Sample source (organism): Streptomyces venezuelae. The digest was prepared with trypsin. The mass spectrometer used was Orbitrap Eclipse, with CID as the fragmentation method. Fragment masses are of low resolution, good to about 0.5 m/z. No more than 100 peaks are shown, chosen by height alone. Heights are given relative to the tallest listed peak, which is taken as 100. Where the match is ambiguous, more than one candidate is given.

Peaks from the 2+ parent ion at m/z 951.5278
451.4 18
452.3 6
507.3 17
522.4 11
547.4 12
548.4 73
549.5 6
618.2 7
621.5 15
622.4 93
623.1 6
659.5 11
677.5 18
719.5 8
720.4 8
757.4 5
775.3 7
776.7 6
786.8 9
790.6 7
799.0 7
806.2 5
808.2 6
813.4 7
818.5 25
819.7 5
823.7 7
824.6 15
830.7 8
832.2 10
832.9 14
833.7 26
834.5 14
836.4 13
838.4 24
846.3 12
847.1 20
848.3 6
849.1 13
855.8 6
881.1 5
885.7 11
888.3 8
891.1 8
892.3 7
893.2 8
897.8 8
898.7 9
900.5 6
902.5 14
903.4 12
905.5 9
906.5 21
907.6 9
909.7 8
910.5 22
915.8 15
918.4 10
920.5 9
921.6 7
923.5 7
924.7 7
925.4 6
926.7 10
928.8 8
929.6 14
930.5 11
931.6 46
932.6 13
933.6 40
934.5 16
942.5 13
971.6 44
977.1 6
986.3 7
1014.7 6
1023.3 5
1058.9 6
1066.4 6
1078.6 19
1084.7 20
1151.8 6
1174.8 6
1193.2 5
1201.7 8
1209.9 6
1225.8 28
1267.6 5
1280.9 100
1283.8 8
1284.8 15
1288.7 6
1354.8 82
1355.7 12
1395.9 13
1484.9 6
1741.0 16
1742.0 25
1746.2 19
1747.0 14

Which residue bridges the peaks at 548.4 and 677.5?
A gap of 129.1 fits glutamate (E), residue mass 129.0.

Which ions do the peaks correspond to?
- 451.4: y1
- 452.3: y1 13C
- 507.3: b2
- 548.4: y2
- 549.5: y2 13C
- 622.4: b3
- 659.5: y3-H2O
- 677.5: y3
- 719.5: b4
- 818.5: b5
- 819.7: b5 13C
- 824.6: y4
- 931.6: b6
- 932.6: b6 13C
- 942.5: precursor-H2O^2+
- 971.6: y5
- 1078.6: b7
- 1084.7: y6
- 1225.8: b8
- 1280.9: y8
- 1354.8: b9
- 1355.7: b9 13C
- 1395.9: y9

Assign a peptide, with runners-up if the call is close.
[TMTpro]-SDDPVIFFEPK[TMTpro] (prob. 99%)

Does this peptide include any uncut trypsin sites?
Zero.

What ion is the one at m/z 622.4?
At m/z 622.4 the ion is b3, which denotes the first 3 residues (SDD), charge 1+.